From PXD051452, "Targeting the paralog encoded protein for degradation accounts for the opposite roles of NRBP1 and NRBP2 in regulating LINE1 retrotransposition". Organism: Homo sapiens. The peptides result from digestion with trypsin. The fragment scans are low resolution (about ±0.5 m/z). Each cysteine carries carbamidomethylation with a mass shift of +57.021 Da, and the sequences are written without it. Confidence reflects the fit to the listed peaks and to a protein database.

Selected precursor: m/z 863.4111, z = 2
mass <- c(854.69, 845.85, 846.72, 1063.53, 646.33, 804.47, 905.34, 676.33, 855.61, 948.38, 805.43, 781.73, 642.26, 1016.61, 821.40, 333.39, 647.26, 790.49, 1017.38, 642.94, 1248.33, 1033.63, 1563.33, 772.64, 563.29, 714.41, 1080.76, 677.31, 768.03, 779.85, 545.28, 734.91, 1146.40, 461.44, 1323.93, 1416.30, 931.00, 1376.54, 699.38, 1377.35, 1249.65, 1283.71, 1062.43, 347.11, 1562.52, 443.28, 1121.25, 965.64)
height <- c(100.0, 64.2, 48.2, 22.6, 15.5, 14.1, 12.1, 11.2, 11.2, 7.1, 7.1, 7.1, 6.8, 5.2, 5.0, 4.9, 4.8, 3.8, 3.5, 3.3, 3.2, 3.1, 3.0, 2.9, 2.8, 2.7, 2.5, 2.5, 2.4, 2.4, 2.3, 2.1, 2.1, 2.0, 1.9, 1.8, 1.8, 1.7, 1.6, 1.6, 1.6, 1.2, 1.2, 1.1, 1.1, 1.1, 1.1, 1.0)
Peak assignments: y3 +SVK = 333.39 | y4 +Q = 461.44 | y6 +GQ = 646.33 | y9 +GSD = 905.34 | y10 +Q = 1033.63 | y11 +L = 1146.40 | y12++ +H = 642.26 | y14++ +AN = 734.91 | b7 = 821.40 | y10-NH3 = 1016.61 | b5-NH3 = 563.29 | b6-NH3 = 676.33 | b7-NH3 = 804.47 | b9-NH3 = 948.38 | b10-H2O = 1062.43 | b10-NH3 = 1063.53 | precursor-H2O++ = 854.69 | y6 isotope = 647.26 | b6-NH3 isotope = 677.31 | b7-NH3 isotope = 805.43
Match: QEANHLQGSDGQQSVK
Estimated probability: 99%
Mods: none; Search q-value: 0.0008; From protein: Zinc finger transcription factor Trps1 (TRPS1, Q9UHF7); Neutral mass: 1724.808 Da; Order not shown by the fragments: Q1-E2, A3-N4, G8-D10, G11-Q12, S14-K16